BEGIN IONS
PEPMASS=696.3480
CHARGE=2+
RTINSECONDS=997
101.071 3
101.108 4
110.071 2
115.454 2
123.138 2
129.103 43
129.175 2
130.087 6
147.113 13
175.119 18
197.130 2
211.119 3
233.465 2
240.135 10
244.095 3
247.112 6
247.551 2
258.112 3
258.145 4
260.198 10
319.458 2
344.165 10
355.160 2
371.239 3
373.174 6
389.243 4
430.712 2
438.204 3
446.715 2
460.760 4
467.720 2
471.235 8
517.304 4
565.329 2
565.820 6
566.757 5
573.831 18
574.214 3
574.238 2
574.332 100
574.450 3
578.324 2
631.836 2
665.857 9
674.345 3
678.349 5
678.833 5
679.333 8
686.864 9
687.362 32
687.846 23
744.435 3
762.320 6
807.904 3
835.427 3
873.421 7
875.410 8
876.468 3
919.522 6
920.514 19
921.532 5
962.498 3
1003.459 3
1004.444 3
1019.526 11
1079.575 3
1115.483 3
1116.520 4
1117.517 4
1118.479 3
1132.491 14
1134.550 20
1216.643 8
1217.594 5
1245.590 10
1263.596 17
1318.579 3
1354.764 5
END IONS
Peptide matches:
1) KEDGSMNLQEIK [0.99]
Chemical formula: C57H98N16O22S | Theoretical neutral mass: 1390.6762 Da | Precursor error: +3.7 ppm | Precursor neutral mass: 1390.681 Da | Residues the ladder does not order: S5-M6
Annotated peaks: y1 at 147.11 | y2 at 260.20 | y3 at 389.24 | y4 at 517.30 | y6 at 744.44 | y8 at 962.50 | y9 at 1019.53 | y10 at 1134.55 | y11 at 1263.60 | b2 at 258.15 | b3 at 373.17 | b7 at 762.32 | b8 at 875.41 | b8 2+ at 438.20 | b9 at 1003.46 | b10 at 1132.49 | b10 2+ at 566.76 | b11 at 1245.59 | y1-H2O at 129.10 | y1-NH3 at 130.09 | y3-H2O at 371.24 | y10-H2O at 1116.52 | y10-NH3 at 1117.52 | b2-H2O at 240.14 | b3-H2O at 355.16 | b10-NH3 at 1115.48 | a1 at 101.11 | a11 at 1217.59 | parent-NH3 2+ at 687.85 | Imm-Q at 101.07

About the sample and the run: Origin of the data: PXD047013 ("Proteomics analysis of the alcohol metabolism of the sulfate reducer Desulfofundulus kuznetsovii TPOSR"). The sample was taken from Desulfofundulus sp. TPOSR. Recorded for this sample: strain: TPOSR (DSM 110707); genome: GCF_011393055.1; material: cells; treatment: lactate (20 mM) as electron donor; time: mid-exponential phase. Digest: trypsin. Data were collected with HCD fragmentation on Orbitrap Exploris 480.